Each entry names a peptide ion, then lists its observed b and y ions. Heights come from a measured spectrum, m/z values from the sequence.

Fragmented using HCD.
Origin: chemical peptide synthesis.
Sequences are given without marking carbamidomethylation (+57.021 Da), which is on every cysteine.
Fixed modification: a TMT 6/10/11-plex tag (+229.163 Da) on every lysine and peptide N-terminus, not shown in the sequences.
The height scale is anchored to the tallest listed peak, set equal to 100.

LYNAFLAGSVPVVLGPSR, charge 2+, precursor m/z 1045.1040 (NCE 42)
- 175.119 26 "y1"
- 343.254 100 "b1"
- 359.204 12 "y3"
- 416.225 29 "y4"
- 506.318 44 "b2"
- 529.309 17 "y5"
- 620.361 77 "b3"
- 691.398 59 "b4"
- 727.446 2 "y7"
- 824.499 32 "y8"
- 838.466 48 "b5"
- 923.567 8 "y9"
- 951.550 19 "b6"
- 1010.599 4 "y10"
- 1022.587 10 "b7"
- 1067.621 14 "y11"
- 1079.609 5 "b8"
- 1138.658 23 "y12"
- 1166.641 8 "b9"
- 1251.742 14 "y13"
- 1265.709 2 "b10"
- 1398.810 10 "y14"
- 1469.848 6 "y15"
- 1583.890 6 "y16"
- 1746.954 3 "y17"

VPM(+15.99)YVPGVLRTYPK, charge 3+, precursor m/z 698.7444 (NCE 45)
- 237.168 2 "y2^2+"
- 329.239 100 "b1"
- 376.276 32 "y1"
- 426.291 5 "b2"
- 473.328 96 "y2"
- 503.816 2 "y6^2+"
- 573.327 10 "b3"
- 581.861 3 "y8^2+"
- 630.387 30 "y9^2+"
- 636.392 18 "y3"
- 679.922 7 "y10^2+"
- 736.390 7 "b4"
- 737.440 19 "y4"
- 761.453 6 "y11^2+"
- 835.459 4 "b5"
- 893.541 2 "y5"
- 1006.625 4 "y6"
- 1162.715 5 "y8"
- 1201.685 9 "b9"
- 1259.767 56 "y9"
- 1358.836 5 "y10"
- 1521.899 3 "y11"

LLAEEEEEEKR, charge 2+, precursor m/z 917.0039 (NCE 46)
- 175.119 45 "y1"
- 343.254 100 "b1"
- 456.338 40 "b2"
- 527.375 21 "b3"
- 532.377 26 "y2"
- 656.418 17 "b4"
- 661.419 8 "y3"
- 785.461 11 "b5"
- 790.462 6 "y4"
- 914.503 7 "b6"
- 919.505 6 "y5"
- 1043.546 6 "b7"
- 1048.547 3 "y6"
- 1172.588 3 "b8"
- 1177.590 4 "y7"
- 1377.670 3 "y9"

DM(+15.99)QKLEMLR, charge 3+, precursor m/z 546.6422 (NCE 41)
- 175.119 100 "y1"
- 288.203 8 "y2"
- 345.197 34 "b1"
- 419.243 29 "y3"
- 489.278 8 "b4^2+"
- 492.233 2 "b2"
- 509.818 7 "y6^2+"
- 545.820 3 "b5^2+"
- 548.286 9 "y4"
- 573.847 14 "y7^2+"
- 610.341 8 "b6^2+"
- 661.370 11 "y5"
- 675.862 2 "b7^2+"
- 732.404 6 "b8^2+"

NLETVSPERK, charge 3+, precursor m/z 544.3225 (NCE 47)
- 266.692 15 "y2^2+"
- 344.213 68 "b1"
- 376.276 57 "y1"
- 379.740 9 "y4^2+"
- 423.256 5 "y5^2+"
- 457.297 58 "b2"
- 472.790 3 "y6^2+"
- 523.314 10 "y7^2+"
- 532.377 5 "y2"
- 586.340 100 "b3"
- 587.835 4 "y8^2+"
- 628.346 4 "b9^2+"
- 687.387 63 "b4"
- 758.472 15 "y4"
- 786.456 17 "b5"
- 845.504 12 "y5"
- 873.488 12 "b6"
- 944.573 6 "y6"
- 1045.620 9 "y7"
- 1174.663 5 "y8"
- 1287.747 2 "y9"

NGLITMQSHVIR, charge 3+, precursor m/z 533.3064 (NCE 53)
- 175.119 26 "y1"
- 262.669 2 "y4^2+"
- 288.203 8 "y2"
- 344.213 33 "b1"
- 387.271 10 "y3"
- 401.235 100 "b2"
- 514.319 61 "b3"
- 524.330 4 "y4"
- 611.362 5 "y5"
- 627.403 12 "b4"
- 728.450 3 "b5"
- 739.421 2 "y6"
- 870.461 1 "y7"

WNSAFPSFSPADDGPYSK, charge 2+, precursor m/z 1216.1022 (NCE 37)
- 376.276 26 "y1"
- 416.250 22 "b1"
- 463.308 26 "y2"
- 530.292 23 "b2"
- 589.798 2 "y9^2+"
- 617.324 40 "b3"
- 688.362 78 "b4"
- 723.424 19 "y4"
- 780.445 100 "y5"
- 835.430 71 "b5"
- 895.472 27 "y6"
- 1010.499 9 "y7"
- 1019.515 7 "b7"
- 1081.536 2 "y8"
- 1166.583 6 "b8"
- 1178.589 23 "y9"
- 1253.615 5 "b9"
- 1265.621 9 "y10"
- 1412.690 3 "y11"
- 1596.774 8 "y13"
- 1651.759 3 "b13"